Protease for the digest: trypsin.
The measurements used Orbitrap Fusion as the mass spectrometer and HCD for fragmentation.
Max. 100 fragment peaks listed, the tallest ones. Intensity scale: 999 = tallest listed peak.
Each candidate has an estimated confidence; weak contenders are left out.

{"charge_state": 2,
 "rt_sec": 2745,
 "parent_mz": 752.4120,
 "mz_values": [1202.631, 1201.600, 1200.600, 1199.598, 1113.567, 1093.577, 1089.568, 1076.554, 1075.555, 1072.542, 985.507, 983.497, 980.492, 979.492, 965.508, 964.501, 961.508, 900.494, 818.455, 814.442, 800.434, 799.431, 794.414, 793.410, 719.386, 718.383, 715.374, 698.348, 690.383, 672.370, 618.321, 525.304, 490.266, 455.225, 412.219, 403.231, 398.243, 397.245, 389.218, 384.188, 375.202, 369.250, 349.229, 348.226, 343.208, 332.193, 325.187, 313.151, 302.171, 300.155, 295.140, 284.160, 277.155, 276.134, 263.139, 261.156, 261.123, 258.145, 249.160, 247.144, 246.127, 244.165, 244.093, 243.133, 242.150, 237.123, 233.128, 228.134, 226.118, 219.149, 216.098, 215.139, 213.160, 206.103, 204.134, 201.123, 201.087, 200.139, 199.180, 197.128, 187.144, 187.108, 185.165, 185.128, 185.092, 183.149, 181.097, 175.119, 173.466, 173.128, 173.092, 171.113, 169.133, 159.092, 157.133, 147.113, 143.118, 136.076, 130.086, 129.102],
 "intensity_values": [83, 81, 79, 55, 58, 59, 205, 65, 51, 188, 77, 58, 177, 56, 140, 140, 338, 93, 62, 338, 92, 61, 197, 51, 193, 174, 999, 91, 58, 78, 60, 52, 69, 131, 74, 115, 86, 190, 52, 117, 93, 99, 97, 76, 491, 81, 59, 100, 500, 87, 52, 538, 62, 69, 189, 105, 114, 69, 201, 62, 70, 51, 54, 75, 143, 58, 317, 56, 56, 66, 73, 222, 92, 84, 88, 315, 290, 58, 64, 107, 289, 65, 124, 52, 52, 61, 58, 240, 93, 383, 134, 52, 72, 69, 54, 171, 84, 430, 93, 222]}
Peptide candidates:
1. SLTIQFVPSQAANK | confident, 99%
Modified residues: none; Formula: C67H110N18O21; Theoretical neutral mass: 1502.8093 Da; Intensity explained: 43%; Bonds covered: 11 of 13; Precursor neutral mass: 1502.809 Da
Labelled peaks:
- y1-H2O+, 129.102
- y1-NH3+, 130.086
- y1+, 147.113
- a2+, 173.128
- b2+, 201.123
- y2+, 261.156
- b3-H2O+, 284.160
- internal PSQ-H2O, 295.140
- b3+, 302.171
- internal PSQ, 313.151
- y3+, 332.193
- internal QFV, 375.202
- internal PSQA, 384.188
- internal IQF, 389.218
- b4-H2O+, 397.245
- y4+, 403.231
- internal VPSQ, 412.219
- internal PSQAA, 455.225
- internal TIQF, 490.266
- b5-H2O+, 525.304
- y6+, 618.321
- b6-H2O+, 672.370
- b6+, 690.383
- y7-NH3+, 698.348
- y7+, 715.374
- y8+, 814.442
- y9+, 961.508
- y10-NH3+, 1072.542
- y10+, 1089.568